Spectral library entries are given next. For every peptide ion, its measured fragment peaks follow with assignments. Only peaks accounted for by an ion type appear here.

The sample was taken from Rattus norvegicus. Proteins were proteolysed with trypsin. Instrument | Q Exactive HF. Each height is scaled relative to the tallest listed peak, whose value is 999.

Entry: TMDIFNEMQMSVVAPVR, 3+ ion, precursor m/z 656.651
120.081 : 240 (imm(F))
159.113 : 88 (int SV-CO)
169.133 : 64 (int PV-CO)
175.119 : 198 (y1)
186.123 : 31 (y3(2+))
187.108 : 37 (int SV)
197.128 : 55 (int PV)
201.123 : 102 (int DI-CO)
205.100 : 297 (a2)
229.118 : 41 (int DI)
233.095 : 119 (b2)
244.093 : 93 (int NE)
247.075 : 35 (int MD)
260.106 : 82 (int MQ)
262.119 : 90 (int FN)
348.122 : 361 (b3)
354.214 : 265 (y3-NH3)
371.240 : 283 (y3)
375.134 : 45 (int NEM)
391.161 : 116 (int FNE)
425.251 : 83 (y4-NH3)
433.211 : 80 (a4)
442.277 : 477 (y4)
461.206 : 82 (b4)
541.346 : 999 (y5)
590.266 : 40 (b5-H2O)
608.275 : 54 (b5)
640.414 : 380 (y6)
705.291 : 43 (b6-NH3)
722.317 : 42 (b6)
727.446 : 839 (y7)
833.350 : 46 (b7-H2O)
834.335 : 102 (b7-NH3)
840.475 : 36 (y8-H2O)
851.360 : 210 (b7)
858.486 : 584 (y8)
968.534 : 56 (y9-H2O)
969.520 : 92 (y9-NH3)
982.400 : 37 (b8)
986.545 : 287 (y9)
1117.586 : 98 (y10)
1246.628 : 33 (y11)
1360.675 : 31 (y12)
Conf.: 99%

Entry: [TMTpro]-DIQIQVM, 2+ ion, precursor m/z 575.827
150.058 : 109 (y1)
200.139 : 31 (int QV-CO)
228.134 : 13 (int QV)
242.150 : 70 (int IQ)
249.127 : 64 (y2)
305.214 : 17 (cleaved tag)
359.175 : 27 (y3-H2O)
420.241 : 237 (b1)
505.330 : 29 (a2)
533.325 : 330 (b2)
633.389 : 73 (a3)
661.384 : 999 (b3)
746.473 : 56 (a4)
774.468 : 266 (b4)
874.531 : 22 (a5)
902.526 : 102 (b5)
Conf.: 99%

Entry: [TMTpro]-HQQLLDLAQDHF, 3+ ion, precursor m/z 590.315
110.071 : 999 (imm(H))
120.081 : 590 (imm(F))
303.145 : 213 (y2)
305.214 : 293 (cleaved tag)
414.278 : 147 (a1)
418.172 : 93 (y3)
442.273 : 472 (b1)
542.337 : 96 (a2)
570.332 : 559 (b2)
617.268 : 107 (y5)
670.395 : 200 (a3)
681.363 : 96 (b3-NH3)
698.390 : 771 (b3)
730.353 : 103 (y6)
783.482 : 94 (a4)
811.474 : 174 (b4)
845.378 : 161 (y7)
958.462 : 123 (y8)
1022.558 : 97 (b6-NH3)
1039.585 : 263 (b6)
Conf.: 99%